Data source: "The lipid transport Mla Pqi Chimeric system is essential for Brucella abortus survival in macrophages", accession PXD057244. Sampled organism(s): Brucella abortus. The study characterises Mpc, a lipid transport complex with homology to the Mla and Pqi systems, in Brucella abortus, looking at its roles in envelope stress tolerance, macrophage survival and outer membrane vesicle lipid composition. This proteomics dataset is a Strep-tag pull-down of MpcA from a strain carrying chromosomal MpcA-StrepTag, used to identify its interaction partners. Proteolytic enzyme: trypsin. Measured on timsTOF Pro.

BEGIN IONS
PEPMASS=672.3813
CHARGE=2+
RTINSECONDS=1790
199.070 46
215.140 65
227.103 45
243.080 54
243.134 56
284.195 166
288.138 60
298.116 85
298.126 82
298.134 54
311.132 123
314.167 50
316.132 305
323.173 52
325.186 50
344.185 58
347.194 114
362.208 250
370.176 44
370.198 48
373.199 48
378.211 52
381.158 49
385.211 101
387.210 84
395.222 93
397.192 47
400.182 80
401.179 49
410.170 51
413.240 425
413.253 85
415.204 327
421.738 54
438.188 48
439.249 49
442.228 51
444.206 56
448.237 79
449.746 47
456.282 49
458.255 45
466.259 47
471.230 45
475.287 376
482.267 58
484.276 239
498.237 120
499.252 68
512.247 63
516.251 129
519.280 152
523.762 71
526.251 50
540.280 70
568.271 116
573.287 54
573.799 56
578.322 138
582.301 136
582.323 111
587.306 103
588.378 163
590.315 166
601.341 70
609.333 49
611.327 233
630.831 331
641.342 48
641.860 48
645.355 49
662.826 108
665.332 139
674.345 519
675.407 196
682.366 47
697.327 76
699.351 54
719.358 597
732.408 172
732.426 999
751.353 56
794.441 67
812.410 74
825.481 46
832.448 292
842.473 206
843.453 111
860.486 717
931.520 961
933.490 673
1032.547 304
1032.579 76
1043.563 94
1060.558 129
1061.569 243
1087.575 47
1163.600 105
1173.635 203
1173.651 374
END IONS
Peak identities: {"b3": 284.20, "y3": 362.21, "b4-H2O": 395.22, "b4": 413.24, "y8-H2O^2+": 421.74, "internal LEAQ": 442.23, "a5": 456.28, "y4-NH3": 458.26, "y9^2+": 466.26, "y4": 475.29, "b5": 484.28, "y11-H2O^2+": 578.32, "y5": 588.38, "y6": 675.41, "y7": 732.43, "y8-H2O": 842.47, "y8-NH3": 843.45, "y8": 860.49, "y9": 931.52, "y10": 1060.56, "y11": 1173.65}
Top candidate: AVLEAQGSILTNK (firm)
Formula: C58H102N16O20; Calculated mass: 1342.7456 Da; Explained intensity: 39%; Bonds covered: 9 of 12; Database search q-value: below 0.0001; Protein match: Serine hydroxymethyltransferase (glyA, Q57DY5); Location: 54-66; Species: Brucella abortus; Precursor neutral mass: 1342.748 Da; Residues whose order the peaks leave open: A1-V2, T11-K13